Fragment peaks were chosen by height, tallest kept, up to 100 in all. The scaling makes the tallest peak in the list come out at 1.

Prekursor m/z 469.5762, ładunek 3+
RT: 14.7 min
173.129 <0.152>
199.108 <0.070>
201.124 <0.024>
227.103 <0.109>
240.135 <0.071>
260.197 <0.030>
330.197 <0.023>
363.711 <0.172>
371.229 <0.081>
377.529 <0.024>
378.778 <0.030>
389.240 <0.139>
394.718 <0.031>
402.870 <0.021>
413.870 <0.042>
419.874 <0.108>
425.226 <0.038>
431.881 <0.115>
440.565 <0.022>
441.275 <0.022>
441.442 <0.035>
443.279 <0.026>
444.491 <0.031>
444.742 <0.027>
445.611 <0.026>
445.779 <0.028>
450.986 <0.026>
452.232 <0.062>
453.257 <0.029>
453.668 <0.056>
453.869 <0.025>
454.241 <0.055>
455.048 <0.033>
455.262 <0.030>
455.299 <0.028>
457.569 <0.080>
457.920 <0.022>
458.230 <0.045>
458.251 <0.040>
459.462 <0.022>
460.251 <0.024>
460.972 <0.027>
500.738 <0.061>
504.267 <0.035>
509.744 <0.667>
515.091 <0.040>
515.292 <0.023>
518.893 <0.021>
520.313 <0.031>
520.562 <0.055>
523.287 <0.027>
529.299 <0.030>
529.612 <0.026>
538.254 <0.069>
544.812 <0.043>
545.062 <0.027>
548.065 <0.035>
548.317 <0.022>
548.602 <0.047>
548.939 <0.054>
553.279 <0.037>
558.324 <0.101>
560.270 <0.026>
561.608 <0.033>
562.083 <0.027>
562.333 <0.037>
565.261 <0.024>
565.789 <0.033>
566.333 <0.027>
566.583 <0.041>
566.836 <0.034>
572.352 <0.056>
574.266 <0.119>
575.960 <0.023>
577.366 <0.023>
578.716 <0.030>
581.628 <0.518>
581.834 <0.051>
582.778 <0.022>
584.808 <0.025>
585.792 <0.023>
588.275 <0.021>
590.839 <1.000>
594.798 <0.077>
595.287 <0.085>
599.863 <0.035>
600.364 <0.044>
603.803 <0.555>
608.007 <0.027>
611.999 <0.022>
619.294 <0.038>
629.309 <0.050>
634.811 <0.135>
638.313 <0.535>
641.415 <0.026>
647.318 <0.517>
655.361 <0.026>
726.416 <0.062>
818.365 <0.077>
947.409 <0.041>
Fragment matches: 173.13 is a2, 201.12 is b2, 260.20 is y2, 330.20 is b6^2, 371.23 is y3-18, 389.24 is y3, 394.72 is b7^2, 402.87 is y10^3, 440.57 is y11^3, 452.23 is b8^2, 500.74 is b9-18^2, 504.27 is y4, 509.74 is b9^2, 565.26 is b10-18^2, 572.35 is b5, 574.27 is b10^2, 594.80 is y10-18^2, 595.29 is y10-17^2, 603.80 is y10^2, 619.29 is y5, 629.31 is b11-18^2, 638.31 is b11^2
Candidates:
  SISRKSEDDEKL	0.98
Chemical formula: C57H99N17O24
Monoisotopic mass: 1405.7049 Da
Share of listed intensity explained: 36%
Bonds covered: 9 of 11
Protein match: SAP domain-containing ribonucleoprotein (SARNP, P82979)
Position in protein: 163-174
Measured neutral mass: 1405.707 Da

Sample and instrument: Sample source (organism): Homo sapiens. The spectra come from peptides that were not subjected to protease digestion. The instrument was LTQ Orbitrap Elite.